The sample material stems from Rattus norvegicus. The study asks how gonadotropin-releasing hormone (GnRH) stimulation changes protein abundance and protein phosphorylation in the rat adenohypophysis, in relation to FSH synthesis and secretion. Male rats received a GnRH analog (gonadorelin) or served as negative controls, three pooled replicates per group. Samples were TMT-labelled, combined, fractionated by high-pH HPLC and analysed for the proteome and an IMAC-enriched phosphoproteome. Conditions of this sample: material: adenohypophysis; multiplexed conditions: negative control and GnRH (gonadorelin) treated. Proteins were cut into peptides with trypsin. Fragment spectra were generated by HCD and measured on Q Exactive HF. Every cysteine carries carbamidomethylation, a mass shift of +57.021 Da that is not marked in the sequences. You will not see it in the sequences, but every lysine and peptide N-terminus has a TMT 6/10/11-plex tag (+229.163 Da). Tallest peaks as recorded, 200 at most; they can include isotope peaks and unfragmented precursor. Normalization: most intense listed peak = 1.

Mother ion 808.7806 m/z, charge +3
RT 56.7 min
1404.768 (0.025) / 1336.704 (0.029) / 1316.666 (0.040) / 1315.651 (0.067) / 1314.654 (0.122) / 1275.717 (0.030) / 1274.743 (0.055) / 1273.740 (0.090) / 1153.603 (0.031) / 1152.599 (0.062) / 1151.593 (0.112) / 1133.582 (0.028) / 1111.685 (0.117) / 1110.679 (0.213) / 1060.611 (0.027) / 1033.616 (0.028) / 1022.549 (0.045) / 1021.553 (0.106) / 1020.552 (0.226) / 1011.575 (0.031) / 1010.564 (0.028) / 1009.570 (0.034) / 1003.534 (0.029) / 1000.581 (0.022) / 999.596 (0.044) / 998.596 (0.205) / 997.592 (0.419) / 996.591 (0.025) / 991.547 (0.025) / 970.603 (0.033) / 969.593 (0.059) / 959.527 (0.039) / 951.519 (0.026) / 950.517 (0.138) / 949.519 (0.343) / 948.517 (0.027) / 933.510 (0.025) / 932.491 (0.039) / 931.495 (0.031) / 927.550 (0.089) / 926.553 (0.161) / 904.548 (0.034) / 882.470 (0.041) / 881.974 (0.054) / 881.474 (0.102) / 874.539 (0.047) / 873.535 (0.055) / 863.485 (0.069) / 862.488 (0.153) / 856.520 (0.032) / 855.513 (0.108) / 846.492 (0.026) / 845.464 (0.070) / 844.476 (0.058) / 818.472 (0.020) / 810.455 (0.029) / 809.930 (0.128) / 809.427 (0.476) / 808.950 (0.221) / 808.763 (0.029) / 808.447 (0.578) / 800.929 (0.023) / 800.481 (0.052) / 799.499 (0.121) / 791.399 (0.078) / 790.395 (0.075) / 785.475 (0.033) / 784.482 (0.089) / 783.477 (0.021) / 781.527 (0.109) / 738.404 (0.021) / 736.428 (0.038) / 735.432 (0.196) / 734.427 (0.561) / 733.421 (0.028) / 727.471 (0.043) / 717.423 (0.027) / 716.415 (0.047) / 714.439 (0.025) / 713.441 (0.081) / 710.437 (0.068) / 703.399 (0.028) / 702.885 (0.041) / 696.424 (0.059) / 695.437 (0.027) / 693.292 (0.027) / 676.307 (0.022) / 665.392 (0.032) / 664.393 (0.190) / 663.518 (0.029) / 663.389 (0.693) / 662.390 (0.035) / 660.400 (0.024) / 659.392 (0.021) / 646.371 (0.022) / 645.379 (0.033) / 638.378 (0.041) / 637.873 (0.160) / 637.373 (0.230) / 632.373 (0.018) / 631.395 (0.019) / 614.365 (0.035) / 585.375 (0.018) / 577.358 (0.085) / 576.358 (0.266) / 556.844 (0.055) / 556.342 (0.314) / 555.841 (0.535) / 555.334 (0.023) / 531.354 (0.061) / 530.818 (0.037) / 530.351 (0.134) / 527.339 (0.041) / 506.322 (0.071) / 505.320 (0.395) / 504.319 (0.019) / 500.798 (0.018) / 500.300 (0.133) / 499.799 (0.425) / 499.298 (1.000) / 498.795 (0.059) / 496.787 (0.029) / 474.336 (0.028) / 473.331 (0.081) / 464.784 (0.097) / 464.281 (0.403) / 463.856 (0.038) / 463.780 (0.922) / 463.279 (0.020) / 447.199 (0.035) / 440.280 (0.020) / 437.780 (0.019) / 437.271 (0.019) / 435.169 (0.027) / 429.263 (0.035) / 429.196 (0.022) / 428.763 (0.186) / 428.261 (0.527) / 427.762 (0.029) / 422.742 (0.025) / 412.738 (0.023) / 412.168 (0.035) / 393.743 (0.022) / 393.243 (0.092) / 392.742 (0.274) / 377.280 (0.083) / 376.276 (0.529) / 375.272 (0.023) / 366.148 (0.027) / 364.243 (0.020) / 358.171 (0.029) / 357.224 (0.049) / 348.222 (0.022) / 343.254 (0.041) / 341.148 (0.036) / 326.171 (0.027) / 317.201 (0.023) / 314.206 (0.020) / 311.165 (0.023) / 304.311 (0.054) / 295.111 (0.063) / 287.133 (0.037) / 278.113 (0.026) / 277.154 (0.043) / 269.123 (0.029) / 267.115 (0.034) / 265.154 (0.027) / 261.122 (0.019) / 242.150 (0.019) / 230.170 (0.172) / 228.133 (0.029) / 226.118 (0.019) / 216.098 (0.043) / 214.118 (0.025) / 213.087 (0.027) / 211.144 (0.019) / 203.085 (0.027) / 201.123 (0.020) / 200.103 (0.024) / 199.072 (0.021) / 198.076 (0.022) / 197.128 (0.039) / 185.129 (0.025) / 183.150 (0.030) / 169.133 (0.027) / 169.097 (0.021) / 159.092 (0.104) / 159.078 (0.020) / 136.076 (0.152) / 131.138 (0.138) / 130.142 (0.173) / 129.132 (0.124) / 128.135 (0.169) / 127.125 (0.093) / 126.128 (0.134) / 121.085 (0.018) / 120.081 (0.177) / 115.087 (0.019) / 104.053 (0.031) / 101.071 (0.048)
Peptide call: SPISVAAAAIYMASQASAEK (confidence 98%)
Molecular formula: C101[13C]8H180N24[15N]2O33S
Calculated monoisotopic mass: 2423.3136 Da
Error: +2.6 ppm
Explained intensity: 46%
Bonds covered: 18 of 19
Taxon: Rattus norvegicus
Neutral mass: 2423.320 Da
Residues whose order the peaks leave open: P2-I3
Identified fragments:
101.071,imm Q
104.053,imm M
126.128,reporter ion
127.125,reporter ion
128.135,reporter ion
129.132,reporter ion
130.142,reporter ion
131.138,reporter ion
136.076,imm Y
159.078,int(AS)
183.150,int(PI-CO)
185.129,int(AI)
200.103,int(QA)
201.123,int(IS)
203.085,int(MA)
211.144,int(PI)
214.118,int(AAA)
216.098,int(SQ)
230.170,cleaved tag
242.150,int(VAA)
267.115,int(YM-CO)
269.123,int(ASQ-H2O)
277.154,int(IY)
287.133,int(ASQ)
295.111,int(YM)
317.201,b1
358.171,int(ASQA)
366.148,int(YMA)
376.276,y1
377.280,y1 M+1
422.742,y6-H2O(2+)
505.320,y2
506.322,y2 M+1
527.339,b3
576.358,y3
577.358,y3 M+1
614.365,b4
645.379,y4-H2O
646.371,y4-NH3
663.389,y4
664.393,y4 M+1
665.392,y4 M+2
695.437,b5-H2O
713.441,b5
714.439,b5 M+1
716.415,y5-H2O
717.423,y5-H2O M+1
734.427,y5
735.432,y5 M+1
736.428,y5 M+2
784.482,b6
844.476,y6-H2O
845.464,y6-NH3
855.513,b7
856.520,b7 M+1
862.488,y6
863.485,y6 M+1
926.553,b8
927.550,b8 M+1
931.495,y7-H2O
932.491,y7-NH3
949.519,y7
950.517,y7 M+1
951.519,y7 M+2
969.593,a9
970.603,a9 M+1
997.592,b9
998.596,b9 M+1
999.596,b9 M+2
1003.534,y8-NH3
1020.552,y8
1021.553,y8 M+1
1022.549,y8 M+2
1110.679,b10
1111.685,b10 M+1
1133.582,y9-H2O
1151.593,y9
1152.599,y9 M+1
1153.603,y9 M+2
1273.740,b11
1274.743,b11 M+1
1314.654,y10
1315.651,y10 M+1
1404.768,b12